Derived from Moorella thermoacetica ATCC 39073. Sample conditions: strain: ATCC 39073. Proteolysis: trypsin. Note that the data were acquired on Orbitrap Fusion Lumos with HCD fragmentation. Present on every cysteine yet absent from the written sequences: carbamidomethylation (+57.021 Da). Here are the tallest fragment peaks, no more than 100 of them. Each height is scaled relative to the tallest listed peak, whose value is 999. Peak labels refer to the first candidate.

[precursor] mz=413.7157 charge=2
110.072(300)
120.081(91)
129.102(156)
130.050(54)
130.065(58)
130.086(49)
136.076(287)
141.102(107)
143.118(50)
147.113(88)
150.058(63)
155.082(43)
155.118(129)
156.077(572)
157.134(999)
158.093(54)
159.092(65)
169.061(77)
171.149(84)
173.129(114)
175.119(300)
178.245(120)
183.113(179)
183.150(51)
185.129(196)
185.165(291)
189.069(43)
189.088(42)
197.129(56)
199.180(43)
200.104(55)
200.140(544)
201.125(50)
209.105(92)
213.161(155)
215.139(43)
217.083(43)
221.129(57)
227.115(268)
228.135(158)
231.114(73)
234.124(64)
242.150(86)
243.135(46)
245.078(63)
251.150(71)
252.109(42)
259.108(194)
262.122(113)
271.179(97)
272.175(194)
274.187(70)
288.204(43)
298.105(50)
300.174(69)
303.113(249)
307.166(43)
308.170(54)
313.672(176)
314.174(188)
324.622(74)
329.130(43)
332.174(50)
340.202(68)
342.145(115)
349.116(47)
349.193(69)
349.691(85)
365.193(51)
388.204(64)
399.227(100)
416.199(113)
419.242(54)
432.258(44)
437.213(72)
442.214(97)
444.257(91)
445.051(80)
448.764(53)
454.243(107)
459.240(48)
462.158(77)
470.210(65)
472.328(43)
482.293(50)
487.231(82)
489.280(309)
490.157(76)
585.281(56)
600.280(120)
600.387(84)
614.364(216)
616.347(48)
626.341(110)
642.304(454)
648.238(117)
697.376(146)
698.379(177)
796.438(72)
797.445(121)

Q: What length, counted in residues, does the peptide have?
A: Number of residues: 8.

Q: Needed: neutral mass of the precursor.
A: Result 825.417 Da; calc: (m/z − 1.00728) × 2.

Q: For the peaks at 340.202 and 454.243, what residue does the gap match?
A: The step is 114.041; asparagine (N) has residue mass 114.043 and matches it.

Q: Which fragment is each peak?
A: 157.134 is a2, 156.077 is y1, 642.304 is y6, 110.072 is imm. H, 227.115 is y2, 303.113 is internal GMN, 185.129 is b2, 416.199 is internal LGMN, 454.243 is y4, 209.105 is y2-H2O, 242.150 is b3, 487.231 is b5, 437.213 is y4-NH3, 340.202 is y3, 470.210 is b5-NH3, 585.281 is y5, 459.240 is a5

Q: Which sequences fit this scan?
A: ALGMNLAH [confident]

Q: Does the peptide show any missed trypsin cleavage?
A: There are none.

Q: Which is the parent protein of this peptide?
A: Serine hydroxymethyltransferase (glyA, Q2RFW7), residues 114 to 121; number of other genes with the same peptide: 1.

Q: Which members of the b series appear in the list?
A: b2, b3 and b5.

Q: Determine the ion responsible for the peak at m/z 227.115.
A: The peak at m/z 227.115 comes from y2, that is, the last 2 residues (AH), charge 1+.